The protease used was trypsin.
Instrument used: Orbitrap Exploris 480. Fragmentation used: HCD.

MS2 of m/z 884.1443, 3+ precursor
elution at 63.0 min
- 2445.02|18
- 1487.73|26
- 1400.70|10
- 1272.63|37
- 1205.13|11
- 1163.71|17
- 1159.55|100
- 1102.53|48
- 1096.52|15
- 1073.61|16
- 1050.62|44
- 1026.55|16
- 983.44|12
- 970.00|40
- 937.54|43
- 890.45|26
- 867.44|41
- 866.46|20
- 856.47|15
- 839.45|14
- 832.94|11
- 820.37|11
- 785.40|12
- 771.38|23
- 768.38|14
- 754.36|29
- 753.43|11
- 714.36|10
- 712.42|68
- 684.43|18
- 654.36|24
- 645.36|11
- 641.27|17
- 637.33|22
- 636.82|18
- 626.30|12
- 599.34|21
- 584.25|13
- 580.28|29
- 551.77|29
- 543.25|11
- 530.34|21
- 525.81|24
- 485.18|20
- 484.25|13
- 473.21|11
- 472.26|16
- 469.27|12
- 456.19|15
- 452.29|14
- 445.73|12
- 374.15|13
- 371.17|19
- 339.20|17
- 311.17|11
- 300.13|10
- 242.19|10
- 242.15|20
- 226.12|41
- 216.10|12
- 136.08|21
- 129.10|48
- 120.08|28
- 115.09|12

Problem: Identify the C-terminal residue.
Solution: Lysine, written K.

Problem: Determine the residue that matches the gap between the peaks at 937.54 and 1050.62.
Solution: The residue mass of leucine or isoleucine (L/I) is 113.08, which matches the gap of 113.08.

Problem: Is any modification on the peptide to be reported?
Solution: Negative.

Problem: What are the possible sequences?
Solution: KLEDILPQILSQLGPDNMDNLRK (prob. 99%)

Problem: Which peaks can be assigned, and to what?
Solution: 530.34 (y4+); 645.36 (y5+); 890.45 (y7+); 445.73 (y7++); 1102.53 (y9+); 551.77 (y9++); 1159.55 (y10+); 580.28 (y10++); 1272.63 (y11+); 636.82 (y11++); 1400.70 (y12+); 1487.73 (y13+); 970.00 (y17++); 1026.55 (y18++); 1205.13 (y21++); 242.19 (b2+); 599.34 (b5+); 712.42 (b6+); 937.54 (b8+); 469.27 (b8++); 1050.62 (b9+); 525.81 (b9++); 1163.71 (b10+); 129.10 (y1-H2O+); 543.25 (y9-NH3++); 684.43 (a6+); 216.10 (internal SQ); 226.12 (internal PQ); 242.15 (internal QI); 339.20 (internal LPQ); 452.29 (internal ILPQ)